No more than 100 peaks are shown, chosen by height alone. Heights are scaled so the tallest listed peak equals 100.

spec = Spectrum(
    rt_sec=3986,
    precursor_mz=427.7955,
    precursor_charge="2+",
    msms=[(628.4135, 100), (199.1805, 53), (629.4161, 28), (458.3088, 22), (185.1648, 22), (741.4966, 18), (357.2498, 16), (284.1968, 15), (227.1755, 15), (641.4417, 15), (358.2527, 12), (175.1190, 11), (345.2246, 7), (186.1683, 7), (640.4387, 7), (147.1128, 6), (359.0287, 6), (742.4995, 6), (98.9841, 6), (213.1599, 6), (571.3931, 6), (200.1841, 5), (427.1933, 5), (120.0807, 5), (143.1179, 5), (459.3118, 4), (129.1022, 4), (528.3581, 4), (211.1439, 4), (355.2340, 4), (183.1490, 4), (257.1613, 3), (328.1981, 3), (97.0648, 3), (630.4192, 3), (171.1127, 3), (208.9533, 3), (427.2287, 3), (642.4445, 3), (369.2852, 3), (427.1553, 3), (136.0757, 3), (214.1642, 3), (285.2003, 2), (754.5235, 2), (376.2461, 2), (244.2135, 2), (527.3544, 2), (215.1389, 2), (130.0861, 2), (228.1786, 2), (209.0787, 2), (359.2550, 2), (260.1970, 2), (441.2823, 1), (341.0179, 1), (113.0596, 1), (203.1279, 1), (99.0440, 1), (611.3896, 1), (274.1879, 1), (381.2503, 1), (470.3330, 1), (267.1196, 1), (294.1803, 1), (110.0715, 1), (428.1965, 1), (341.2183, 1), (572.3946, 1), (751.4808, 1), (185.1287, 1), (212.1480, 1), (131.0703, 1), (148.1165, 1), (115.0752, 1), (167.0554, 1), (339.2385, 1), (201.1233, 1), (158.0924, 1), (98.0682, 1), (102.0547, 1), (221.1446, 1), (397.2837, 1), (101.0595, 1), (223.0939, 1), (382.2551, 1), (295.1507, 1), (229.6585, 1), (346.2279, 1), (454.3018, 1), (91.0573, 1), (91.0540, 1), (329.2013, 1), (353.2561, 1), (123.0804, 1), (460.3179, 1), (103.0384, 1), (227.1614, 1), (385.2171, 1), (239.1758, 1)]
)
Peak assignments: 175.1190: y1 | 274.1879: y2 | 345.2246: y3 | 458.3088: y4 | 229.6585: y4++ | 571.3931: y5 | 628.4135: y6 | 741.4966: y7 | 227.1755: b2 | 284.1968: b3 | 397.2837: b4 | 158.0924: y1-NH3 | 257.1613: y2-NH3 | 328.1981: y3-NH3 | 441.2823: y4-NH3 | 221.1446: y4-NH3++ | 611.3896: y6-NH3 | 199.1805: a2 | 369.2852: a4 | 143.1179: int. LG-CO | 171.1127: int. LG | 185.1287: int. IA | 355.2340: int. GIIA | 200.1841: a2 M+1 | 228.1786: b2 M+1 | 285.2003: b3 M+1 | 329.2013: y3-NH3 M+1 | 346.2279: y3 M+1 | 459.3118: y4 M+1 | 460.3179: y4 M+2 | 572.3946: y5 M+1 | 629.4161: y6 M+1 | 630.4192: y6 M+2 | 742.4995: y7 M+1
Suggested sequence: LLGIIAVR
Confidence: very strong
Lower-ranked matches: none found
Mods: none
Molecular formula: C40H75N11O9
Calculated monoisotopic mass: 853.5749 Da
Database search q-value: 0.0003
Organism: Entamoeba histolytica
Neutral mass: 853.576 Da
Order taken from the database: none

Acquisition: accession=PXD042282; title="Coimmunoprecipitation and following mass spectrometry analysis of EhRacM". Sample source (organism): Entamoeba histolytica HM-1:IMSS. The sample: strain: HM-1:IMSS; material: trophozoites; genotype: HA-EhRacM overexpression; treatment: DSP crosslinking; medium: BIS medium; extract: anti-HA co-immunoprecipitation eluate. Proteolysis: trypsin. The peptides were measured on Orbitrap Fusion Lumos.